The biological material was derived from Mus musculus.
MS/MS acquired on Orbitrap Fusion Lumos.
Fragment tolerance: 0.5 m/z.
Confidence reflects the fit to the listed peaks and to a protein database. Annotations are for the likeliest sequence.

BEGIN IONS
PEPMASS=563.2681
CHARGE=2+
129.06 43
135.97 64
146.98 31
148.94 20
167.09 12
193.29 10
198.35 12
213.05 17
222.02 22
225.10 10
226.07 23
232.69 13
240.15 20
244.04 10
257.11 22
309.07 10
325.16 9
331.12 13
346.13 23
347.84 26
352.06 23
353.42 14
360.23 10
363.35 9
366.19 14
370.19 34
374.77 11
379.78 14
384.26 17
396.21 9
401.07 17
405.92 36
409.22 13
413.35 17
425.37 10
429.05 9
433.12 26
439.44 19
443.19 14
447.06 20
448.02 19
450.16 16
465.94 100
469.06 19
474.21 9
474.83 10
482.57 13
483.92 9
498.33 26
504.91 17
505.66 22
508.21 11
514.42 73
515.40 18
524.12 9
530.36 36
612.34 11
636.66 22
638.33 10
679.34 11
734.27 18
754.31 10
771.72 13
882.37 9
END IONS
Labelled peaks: 146.98 (y1), 346.13 (y3), 433.12 (y4), 530.36 (y5), 754.31 (y7), 257.11 (b2), 429.05 (b4), 129.06 (y1-18), 240.15 (b2-17), 405.92 (b8-98^2), 514.42 (precursor-98^2)
Suggested sequence: KKDGS[Phospho]PSQAK
Estimated confidence: very high
Mods: phosphorylation on S5
Matched intensity: 26%
Bond coverage: 7 of 9
Protein match: Ribosome-binding protein 1 (Rrbp1, Q99PL5)
Species: Mus musculus
Observed mass: 1124.522 Da
Order not shown by the fragments: Q8-A9